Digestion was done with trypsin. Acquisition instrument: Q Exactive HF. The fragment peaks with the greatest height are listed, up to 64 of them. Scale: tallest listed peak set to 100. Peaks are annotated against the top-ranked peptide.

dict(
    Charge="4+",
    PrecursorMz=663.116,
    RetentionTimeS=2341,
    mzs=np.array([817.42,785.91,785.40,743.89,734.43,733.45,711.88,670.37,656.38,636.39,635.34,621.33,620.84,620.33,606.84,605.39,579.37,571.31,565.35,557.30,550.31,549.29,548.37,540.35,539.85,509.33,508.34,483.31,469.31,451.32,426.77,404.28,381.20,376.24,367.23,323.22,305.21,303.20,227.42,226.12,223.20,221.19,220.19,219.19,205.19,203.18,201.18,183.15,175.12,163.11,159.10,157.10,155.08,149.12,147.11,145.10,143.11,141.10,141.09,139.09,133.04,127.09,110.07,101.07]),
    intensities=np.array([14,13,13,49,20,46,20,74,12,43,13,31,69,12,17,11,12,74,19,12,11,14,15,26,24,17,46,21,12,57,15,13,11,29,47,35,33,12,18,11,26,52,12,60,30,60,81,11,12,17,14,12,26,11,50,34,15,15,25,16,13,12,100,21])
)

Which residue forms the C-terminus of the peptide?
Lysine (K)

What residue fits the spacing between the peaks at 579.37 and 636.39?
The step is 57.02; glycine (G) has residue mass 57.02 and matches it.

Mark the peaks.
  451.32 y1
  508.34 y2
  579.37 y3
  636.39 y4
  733.45 y5
  367.23 y5++
  426.77 b2++
  571.31 b4++
  620.84 b5++
  670.37 b6++
  743.89 b7++
  817.42 b8++
  226.12 int. PGA
  133.04 immonium C(cam)
  305.21 tag ion

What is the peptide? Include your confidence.
(itraq8)-K(itraq8)DC(cam)EVVM(ox)M(ox)IGLPGAGK(itraq8)
Confidence: 0.99

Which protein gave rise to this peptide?
Heterogeneous nuclear ribonucleoprotein U (HNRNPU, A0A452DR33), residues 476 to 491; it is shared, with other genes numbering 1.

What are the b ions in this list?
b2, b4, b5, b6, b7 and b8.

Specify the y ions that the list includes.
y1, y2, y3, y4 and y5.